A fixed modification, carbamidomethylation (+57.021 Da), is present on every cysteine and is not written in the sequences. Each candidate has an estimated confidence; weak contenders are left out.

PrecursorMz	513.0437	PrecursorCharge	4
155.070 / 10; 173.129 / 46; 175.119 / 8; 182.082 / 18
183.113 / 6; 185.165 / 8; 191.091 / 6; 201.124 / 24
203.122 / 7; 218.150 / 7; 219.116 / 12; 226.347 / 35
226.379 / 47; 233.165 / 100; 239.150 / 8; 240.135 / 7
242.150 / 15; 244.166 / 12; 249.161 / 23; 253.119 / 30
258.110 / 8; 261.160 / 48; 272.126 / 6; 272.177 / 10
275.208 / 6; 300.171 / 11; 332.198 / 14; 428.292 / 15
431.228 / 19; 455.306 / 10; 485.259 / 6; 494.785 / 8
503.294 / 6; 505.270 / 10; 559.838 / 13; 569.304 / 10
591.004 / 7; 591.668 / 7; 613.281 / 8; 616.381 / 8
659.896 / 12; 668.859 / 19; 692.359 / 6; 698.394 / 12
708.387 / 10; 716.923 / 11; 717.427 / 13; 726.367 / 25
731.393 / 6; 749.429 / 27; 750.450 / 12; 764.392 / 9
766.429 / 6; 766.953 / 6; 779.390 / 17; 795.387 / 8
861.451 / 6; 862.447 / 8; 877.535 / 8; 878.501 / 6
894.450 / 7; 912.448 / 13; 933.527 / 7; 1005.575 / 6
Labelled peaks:
- y2 +AK, 218.15
- y4 +PL, 428.29
- y7 +PSH, 749.43
- y8 +K, 877.54
- y9 +Q, 1005.58
- y9 2+, 503.29
- y10 2+ +I, 559.84
- y11 2+ +L, 616.38
- y12 2+ +S, 659.90
- y13 2+ +N, 716.92
- b2 +FL, 261.16
- y2-NH3, 201.12
- y9-NH3 2+, 494.79
- a2, 233.17
- y13 2+ iso1, 717.43
Sequences that fit:
1. FLQEVNSLIQKPSHPLAK (99%)
PTMs: none | Molecular formula: C94H153N25O26 | Calculated monoisotopic mass: 2048.1419 Da | Precursor mass error: +1.9 ppm | Backbone bonds with an ion: 10 of 17 | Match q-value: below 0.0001 | From protein: Probable E3 ubiquitin-protein ligase HECTD4 (HECTD4, Q9Y4D8) | Species: Homo sapiens

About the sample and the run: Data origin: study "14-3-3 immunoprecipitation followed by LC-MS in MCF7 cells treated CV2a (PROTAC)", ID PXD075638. organism=Homo sapiens. The protease here was trypsin. Precursors were fragmented using HCD; instrument: Orbitrap Exploris 480.